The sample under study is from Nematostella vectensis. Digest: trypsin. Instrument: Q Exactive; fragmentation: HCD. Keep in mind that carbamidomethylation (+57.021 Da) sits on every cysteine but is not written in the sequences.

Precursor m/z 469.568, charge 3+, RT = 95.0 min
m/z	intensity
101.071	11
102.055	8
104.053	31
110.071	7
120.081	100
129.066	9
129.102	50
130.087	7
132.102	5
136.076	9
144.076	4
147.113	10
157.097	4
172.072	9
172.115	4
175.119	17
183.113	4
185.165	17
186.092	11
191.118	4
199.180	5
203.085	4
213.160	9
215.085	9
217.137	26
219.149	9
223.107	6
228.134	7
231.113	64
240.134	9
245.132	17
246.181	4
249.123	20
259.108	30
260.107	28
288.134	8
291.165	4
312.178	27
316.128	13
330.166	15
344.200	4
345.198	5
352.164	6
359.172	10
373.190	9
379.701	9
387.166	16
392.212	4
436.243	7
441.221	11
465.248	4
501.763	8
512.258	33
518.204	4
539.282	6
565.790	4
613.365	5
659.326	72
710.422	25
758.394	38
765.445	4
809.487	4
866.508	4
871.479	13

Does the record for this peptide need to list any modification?
No reportable modification.

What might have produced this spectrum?
EFGAMLVFAEHR 99%

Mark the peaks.
mz,ion
101.071,int(GA-CO)
102.055,a1
104.053,imm(M)
110.071,imm(H)
120.081,imm(F)
129.066,int(GA)
175.119,y1
185.165,int(LV-CO)
203.085,int(AM)
213.160,int(LV)
217.137,int(ML-CO)
245.132,int(ML)
249.123,a2
259.108,b2-H2O
260.107,int(GAM)
312.178,y2
316.128,b3-H2O
330.166,y5++
344.200,int(MLV)
373.190,int(GAML)
379.701,y6++
387.166,b4-H2O
436.243,y7++
441.221,y3
501.763,y8++
512.258,y4
518.204,b5-H2O
565.790,y10++
659.326,y5
758.394,y6
871.479,y7

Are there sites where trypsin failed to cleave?
No missed sites.